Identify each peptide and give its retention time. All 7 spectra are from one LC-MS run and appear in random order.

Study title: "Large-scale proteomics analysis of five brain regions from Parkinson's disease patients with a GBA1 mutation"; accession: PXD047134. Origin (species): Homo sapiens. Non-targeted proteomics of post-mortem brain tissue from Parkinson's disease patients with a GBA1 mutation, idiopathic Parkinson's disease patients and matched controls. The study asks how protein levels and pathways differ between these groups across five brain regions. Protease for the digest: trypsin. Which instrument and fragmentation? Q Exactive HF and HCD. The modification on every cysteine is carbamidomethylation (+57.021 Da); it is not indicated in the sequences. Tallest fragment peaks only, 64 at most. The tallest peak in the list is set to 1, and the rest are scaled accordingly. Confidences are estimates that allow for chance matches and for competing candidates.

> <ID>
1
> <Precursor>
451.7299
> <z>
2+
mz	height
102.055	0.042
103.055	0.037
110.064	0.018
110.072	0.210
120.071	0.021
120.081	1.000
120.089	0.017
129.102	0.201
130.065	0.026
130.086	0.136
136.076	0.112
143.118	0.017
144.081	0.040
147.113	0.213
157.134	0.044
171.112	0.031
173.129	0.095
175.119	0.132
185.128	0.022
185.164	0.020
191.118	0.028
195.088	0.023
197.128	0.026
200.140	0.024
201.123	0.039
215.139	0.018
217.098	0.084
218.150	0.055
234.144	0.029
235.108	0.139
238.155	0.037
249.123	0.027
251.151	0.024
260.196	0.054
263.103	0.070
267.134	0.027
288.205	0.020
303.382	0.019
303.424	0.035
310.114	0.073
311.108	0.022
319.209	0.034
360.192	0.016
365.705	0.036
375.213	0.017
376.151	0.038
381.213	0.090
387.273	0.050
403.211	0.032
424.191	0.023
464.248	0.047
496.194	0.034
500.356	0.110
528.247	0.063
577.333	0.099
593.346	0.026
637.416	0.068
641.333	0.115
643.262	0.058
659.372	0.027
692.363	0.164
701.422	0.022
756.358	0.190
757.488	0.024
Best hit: DGHWFLK [high]
Ion assignments: 147.11 y1+ +K, 260.20 y2+ +L, 593.35 y4+ +WF, 365.71 y5++ +H, 310.11 b3+ +DGH, 496.19 b4+ +W, 643.26 b5+ +F, 129.10 y1-H2O+, 130.09 y1-NH3+, 195.09 internal GH, 110.07 Imm-H, 120.08 Imm-F
Recorded at 88.2 min

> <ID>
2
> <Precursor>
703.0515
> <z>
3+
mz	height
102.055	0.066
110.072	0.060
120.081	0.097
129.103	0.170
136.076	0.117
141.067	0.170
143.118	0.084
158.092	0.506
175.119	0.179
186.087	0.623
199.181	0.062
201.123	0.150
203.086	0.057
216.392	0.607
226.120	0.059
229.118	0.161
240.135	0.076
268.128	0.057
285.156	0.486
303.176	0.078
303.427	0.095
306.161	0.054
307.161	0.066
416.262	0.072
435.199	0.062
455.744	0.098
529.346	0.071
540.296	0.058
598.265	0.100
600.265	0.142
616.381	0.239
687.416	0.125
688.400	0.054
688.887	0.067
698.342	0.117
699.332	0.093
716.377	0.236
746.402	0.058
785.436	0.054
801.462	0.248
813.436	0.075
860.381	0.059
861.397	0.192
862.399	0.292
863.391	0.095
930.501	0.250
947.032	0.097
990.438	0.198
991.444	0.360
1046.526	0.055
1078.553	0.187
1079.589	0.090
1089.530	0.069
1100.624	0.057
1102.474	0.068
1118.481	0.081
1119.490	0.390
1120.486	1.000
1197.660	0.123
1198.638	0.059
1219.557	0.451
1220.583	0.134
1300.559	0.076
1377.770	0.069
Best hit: KGTVLCGPPPAVENASLIGAR [high]
Ion assignments: 175.12 y1+ +R, 303.18 y3+ +GA, 416.26 y4+ +I, 529.35 y5+ +L, 616.38 y6+ +S, 687.42 y7+ +A, 801.46 y8+ +N, 930.50 y9+ +E, 1197.66 y12+ +PAV, 716.38 b7+, 813.44 b8+ +P, 455.74 b9++ +P, 158.09 y1-NH3+, 785.44 a8+, 102.06 Imm-E
Recorded at 113.1 min

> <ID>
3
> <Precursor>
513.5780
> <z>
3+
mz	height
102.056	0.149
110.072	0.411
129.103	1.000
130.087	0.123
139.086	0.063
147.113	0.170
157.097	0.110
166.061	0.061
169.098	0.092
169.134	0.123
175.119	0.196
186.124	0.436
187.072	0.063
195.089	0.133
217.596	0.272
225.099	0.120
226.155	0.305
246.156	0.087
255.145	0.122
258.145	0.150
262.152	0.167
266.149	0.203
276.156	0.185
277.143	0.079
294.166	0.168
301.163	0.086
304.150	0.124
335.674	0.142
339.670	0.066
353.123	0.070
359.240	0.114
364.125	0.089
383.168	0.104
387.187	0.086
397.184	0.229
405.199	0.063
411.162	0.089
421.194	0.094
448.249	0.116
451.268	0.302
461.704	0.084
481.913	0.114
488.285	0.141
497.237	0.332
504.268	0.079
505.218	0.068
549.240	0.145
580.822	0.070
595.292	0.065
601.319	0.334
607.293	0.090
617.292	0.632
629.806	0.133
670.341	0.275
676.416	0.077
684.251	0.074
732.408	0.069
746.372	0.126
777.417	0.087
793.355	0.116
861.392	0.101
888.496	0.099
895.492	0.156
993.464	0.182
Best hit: HRPSEADEEELAR [high]
Ion assignments: 175.12 y1+ +R, 246.16 y2+ +A, 359.24 y3+ +L, 488.29 y4+ +E, 746.37 y6+ +EE, 861.39 y7+ +D, 294.17 b2+ +HR, 607.29 b5+ +PSE, 304.15 b5++, 339.67 b6++ +A, 793.36 b7+ +D, 397.18 b7++, 461.70 b8++ +E, 276.16 b2-H2O+, 277.14 b2-NH3+, 102.06 Imm-E, 110.07 Imm-H
Recorded at 32.3 min

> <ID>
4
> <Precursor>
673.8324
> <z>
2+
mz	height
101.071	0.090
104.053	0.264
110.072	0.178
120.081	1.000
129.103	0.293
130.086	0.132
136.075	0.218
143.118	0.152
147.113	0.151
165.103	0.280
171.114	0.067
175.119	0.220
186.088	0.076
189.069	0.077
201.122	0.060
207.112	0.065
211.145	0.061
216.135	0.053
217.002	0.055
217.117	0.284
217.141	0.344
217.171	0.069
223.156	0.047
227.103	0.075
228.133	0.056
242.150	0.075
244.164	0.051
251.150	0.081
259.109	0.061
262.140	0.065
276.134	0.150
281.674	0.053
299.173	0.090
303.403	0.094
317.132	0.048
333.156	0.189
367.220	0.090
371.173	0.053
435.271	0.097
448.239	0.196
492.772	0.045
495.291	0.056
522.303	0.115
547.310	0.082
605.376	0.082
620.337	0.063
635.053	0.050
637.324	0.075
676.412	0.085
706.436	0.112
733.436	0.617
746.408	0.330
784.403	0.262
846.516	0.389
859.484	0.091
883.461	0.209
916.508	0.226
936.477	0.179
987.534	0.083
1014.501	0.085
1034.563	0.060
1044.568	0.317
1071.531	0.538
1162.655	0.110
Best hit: FQGMVFDFVTR [high]
Ion assignments: 175.12 y1+ +R, 522.30 y4+ +FVT, 637.32 y5+ +D, 784.40 y6+ +F, 883.46 y7+ +V, 1014.50 y8+ +M, 1071.53 y9+ +G, 276.13 b2+ +FQ, 333.16 b3+ +G, 259.11 b2-NH3+, 101.07 Imm-Q, 104.05 Imm-M, 120.08 Imm-F
Recorded at 155.4 min

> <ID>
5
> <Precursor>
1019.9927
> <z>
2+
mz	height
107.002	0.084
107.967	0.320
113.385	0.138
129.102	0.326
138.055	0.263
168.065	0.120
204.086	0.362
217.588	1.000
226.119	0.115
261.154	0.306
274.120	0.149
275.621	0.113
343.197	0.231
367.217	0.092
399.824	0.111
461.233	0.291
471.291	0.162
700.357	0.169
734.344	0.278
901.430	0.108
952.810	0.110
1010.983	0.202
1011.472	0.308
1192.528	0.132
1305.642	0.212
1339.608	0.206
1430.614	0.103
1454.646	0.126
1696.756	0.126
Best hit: KVDKNDEAEYICIAENK [high]
Ion assignments: 261.15 y2+ +NK, 461.23 y4+ +AE, 734.34 y6+ +CI, 1339.61 y11+, 1454.65 y12+ +D, 1696.76 y14+ +KN, 343.20 b3+ +KVD, 471.29 b4+ +K, 700.36 b6+ +ND, 1192.53 b10+, 1305.64 b11+ +I, 129.10 y1-H2O+, 1010.98 p-H2O++, 1011.47 p-NH3++, 274.12 internal IC
Recorded at 77.4 min

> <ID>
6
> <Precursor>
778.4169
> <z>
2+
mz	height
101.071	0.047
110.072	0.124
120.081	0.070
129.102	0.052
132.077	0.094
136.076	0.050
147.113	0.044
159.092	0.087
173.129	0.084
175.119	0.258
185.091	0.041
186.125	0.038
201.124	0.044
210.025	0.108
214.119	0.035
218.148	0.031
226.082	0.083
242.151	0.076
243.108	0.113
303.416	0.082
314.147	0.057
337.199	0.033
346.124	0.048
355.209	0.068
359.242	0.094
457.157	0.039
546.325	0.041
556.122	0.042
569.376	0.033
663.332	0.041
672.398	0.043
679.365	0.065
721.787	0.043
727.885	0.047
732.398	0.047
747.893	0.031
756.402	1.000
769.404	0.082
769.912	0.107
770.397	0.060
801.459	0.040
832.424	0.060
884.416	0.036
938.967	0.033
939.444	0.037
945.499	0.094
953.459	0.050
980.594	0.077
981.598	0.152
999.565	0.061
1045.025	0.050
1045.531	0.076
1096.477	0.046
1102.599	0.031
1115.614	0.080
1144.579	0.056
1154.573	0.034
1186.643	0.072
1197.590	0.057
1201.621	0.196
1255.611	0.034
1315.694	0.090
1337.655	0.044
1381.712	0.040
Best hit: TPRPMTAELAEALR [high]
Ion assignments: 175.12 y1+ +R, 359.24 y3+ +AL, 672.40 y6+ +LAE, 801.46 y7+ +E, 1201.62 y11+, 679.37 y12++ +R, 727.89 y13++ +P, 355.21 b3+ +TPR, 884.42 b8+, 1197.59 b11+ +LAE, 1381.71 b13+ +AL, 337.20 b3-H2O+, 769.40 p-H2O++, 769.91 p-NH3++
Recorded at 109.6 min

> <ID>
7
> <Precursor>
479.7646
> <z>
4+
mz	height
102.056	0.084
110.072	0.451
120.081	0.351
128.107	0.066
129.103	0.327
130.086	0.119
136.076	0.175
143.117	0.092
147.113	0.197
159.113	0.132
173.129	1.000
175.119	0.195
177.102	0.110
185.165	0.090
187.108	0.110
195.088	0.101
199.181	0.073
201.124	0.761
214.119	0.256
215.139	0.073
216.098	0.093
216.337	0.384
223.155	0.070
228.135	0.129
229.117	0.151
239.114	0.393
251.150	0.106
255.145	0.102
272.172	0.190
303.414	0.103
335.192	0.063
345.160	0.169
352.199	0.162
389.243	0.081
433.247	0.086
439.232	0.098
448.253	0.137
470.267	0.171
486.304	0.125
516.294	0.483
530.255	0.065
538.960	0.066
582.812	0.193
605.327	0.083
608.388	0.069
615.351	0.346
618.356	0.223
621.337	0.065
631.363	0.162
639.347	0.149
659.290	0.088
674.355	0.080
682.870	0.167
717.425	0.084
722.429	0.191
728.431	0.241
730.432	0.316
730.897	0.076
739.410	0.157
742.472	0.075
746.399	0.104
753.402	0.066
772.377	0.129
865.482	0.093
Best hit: SLTHLSLANNHLETLPR [high]
Ion assignments: 175.12 y1+ +R, 272.17 y2+ +P, 486.30 y4+ +TL, 615.35 y5+ +E, 728.43 y6+ +L, 865.48 y7+ +H, 433.25 y7++, 582.81 y10++ +ANN, 682.87 y12++ +SL, 739.41 y13++ +L, 538.96 y14+++ +H, 201.12 b2+ +SL, 439.23 b4+ +TH, 639.35 b6+ +LS, 255.15 y2-NH3+, 674.36 y12-NH3++, 730.90 y13-NH3++, 621.34 b6-H2O+, 173.13 a2+, 215.14 internal LT, 223.16 internal HL-CO, 239.11 internal TH, 251.15 internal HL, 352.20 internal LTH, 102.06 Imm-E, 110.07 Imm-H
Recorded at 102.9 min